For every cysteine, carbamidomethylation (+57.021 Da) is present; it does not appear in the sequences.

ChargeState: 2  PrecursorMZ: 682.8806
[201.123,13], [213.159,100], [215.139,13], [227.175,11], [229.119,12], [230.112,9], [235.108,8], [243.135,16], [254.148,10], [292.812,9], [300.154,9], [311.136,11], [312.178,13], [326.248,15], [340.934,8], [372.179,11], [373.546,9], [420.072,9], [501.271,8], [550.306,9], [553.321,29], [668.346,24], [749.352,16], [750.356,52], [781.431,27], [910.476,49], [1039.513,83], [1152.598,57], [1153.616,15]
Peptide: VLLEEIDQLHR
Certainty: 0.99
Molecular formula: C60H101N17O19
Calculated monoisotopic mass: 1363.7460 Da
Explained intensity: 70%
Backbone bonds with an ion: 7 of 10
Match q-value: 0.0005
Source protein: Adenylosuccinate synthetase (purA, B1XIL5)
Labelled peaks:
internal-ID-CO	201.123
b2+	213.159
internal-LE-CO	215.139
internal-LL	227.175
internal-ID	229.119
internal-LE	243.135
y2+	312.178
internal-LEE	372.179
y4+	553.321
y5+	668.346
y6+	781.431
y7+	910.476
y8+	1039.513
y9+	1152.598

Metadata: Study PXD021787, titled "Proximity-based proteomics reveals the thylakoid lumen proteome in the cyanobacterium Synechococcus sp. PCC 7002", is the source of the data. Organisms in this study: Synechococcus sp. and Picosynechococcus sp. PCC 7002. The sample: strain: PCC 7002; material: cells; medium: A+ medium, 37 °C, continuous light; treatment: biotin-phenol 2.5 mM 30 min then H2O2 10 mM 1 min (APEX2 labelling); extract: streptavidin enrichment of biotinylated proteins, on-bead trypsin digest. Proteolysis: trypsin. MS instrument: Q Exactive HF-X. The peak lists were processed by MaxQuant, which moves fragments of known charge to their 1+ m/z.